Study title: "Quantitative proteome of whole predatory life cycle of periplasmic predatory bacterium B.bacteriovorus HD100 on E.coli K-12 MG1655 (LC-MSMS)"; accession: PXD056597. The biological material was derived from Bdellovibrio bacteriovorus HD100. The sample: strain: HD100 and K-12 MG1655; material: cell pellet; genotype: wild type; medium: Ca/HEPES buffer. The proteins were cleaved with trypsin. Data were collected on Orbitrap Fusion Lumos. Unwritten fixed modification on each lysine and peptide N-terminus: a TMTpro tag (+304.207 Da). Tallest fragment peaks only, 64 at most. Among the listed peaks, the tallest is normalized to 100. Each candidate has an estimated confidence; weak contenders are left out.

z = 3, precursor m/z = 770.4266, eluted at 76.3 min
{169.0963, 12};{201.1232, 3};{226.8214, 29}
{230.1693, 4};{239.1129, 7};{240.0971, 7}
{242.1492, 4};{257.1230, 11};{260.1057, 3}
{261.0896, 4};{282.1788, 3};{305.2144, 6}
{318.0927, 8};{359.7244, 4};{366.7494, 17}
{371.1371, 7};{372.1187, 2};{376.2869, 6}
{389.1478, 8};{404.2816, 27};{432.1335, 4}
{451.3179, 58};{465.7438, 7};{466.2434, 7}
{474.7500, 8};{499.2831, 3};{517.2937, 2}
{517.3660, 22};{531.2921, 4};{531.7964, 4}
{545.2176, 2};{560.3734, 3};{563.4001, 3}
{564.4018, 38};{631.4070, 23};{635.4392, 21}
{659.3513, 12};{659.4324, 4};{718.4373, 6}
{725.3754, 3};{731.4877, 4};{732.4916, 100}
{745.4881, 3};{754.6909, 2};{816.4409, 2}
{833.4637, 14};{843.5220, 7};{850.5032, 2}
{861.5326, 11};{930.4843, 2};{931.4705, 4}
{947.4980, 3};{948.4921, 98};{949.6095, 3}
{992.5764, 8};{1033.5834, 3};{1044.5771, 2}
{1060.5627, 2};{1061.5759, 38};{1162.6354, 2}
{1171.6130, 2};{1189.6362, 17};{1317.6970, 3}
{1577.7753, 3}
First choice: VLNSDDIQQMEPALK
How sure: 99%
PTMs: only the fixed ones
Formula: C88[13C]14H171N21[15N]4O32S
Mass error: -0.6 ppm
Explained intensity: 81%
Cleavages seen: 14 of 14
Protein match: D-amino acid dehydrogenase (dadA, Q6MQY0)
Position in protein: 169-183
Species: Bdellovibrio bacteriovorus
Order not fixed by the main ion series: none
Explained peaks: {"y4": 732.4916, "b6": 948.4921, "y1": 451.3179, "y2": 564.4018, "b7": 1061.5759, "b1": 404.2816, "b3": 631.4070, "b2": 517.3660, "y3": 635.4392, "y4++": 366.7494, "b8": 1189.6362, "b5": 833.4637, "PA internal": 169.0963, "y5": 861.5326, "QQ internal": 257.1230, "y6": 992.5764, "QME internal": 389.1478, "SDD internal": 318.0927, "y5-H2O": 843.5220, "QME-H2O internal": 371.1371, "a1": 376.2869, "b4": 718.4373, "intact tag": 305.2144, "ME internal": 261.0896, "NSDD internal": 432.1335, "b6-NH3": 931.4705, "IQ internal": 242.1492, "a7": 1033.5834, "b11": 1577.7753, "QM internal": 260.1057, "PAL internal": 282.1788, "b9": 1317.6970, "b6-H2O": 930.4843, "b5-NH3": 816.4409}